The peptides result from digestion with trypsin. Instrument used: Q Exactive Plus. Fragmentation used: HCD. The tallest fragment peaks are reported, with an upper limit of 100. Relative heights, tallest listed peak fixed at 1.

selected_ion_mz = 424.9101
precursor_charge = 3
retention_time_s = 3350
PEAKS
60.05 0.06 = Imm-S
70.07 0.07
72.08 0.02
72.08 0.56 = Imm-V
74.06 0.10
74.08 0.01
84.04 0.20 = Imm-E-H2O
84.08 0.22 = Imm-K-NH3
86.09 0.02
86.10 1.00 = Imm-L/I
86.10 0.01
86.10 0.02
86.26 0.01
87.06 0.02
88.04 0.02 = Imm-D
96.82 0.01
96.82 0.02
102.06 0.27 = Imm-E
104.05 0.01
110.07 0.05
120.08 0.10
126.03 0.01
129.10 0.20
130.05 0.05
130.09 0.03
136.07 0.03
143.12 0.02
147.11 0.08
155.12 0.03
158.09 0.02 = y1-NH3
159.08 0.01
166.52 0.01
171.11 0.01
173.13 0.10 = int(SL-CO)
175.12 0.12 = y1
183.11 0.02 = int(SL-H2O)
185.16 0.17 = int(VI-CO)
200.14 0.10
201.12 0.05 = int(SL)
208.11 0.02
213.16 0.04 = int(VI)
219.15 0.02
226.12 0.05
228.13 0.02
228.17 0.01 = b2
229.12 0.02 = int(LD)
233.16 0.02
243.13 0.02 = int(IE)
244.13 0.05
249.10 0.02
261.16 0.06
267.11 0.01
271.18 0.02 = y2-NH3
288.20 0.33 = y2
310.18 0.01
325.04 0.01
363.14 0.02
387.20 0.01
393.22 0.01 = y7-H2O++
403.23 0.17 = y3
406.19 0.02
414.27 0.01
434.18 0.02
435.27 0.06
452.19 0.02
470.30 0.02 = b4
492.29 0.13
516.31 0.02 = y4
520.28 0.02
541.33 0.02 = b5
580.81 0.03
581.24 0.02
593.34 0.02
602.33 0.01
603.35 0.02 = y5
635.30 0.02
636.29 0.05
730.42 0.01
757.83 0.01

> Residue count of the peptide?
It contains 11 residues.

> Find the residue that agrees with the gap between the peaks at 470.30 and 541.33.
The spacing comes out at 71.03. That corresponds to alanine (A), residue mass 71.04.

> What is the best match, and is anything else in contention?
#1 KVIEAESLDLR [99%]
Probably mixed in: EHNAEVTGFIR/3 at m/z 424.88, with 267.11: b2, 435.27: y3, 452.19: b4, 492.29: y4, 593.34: y5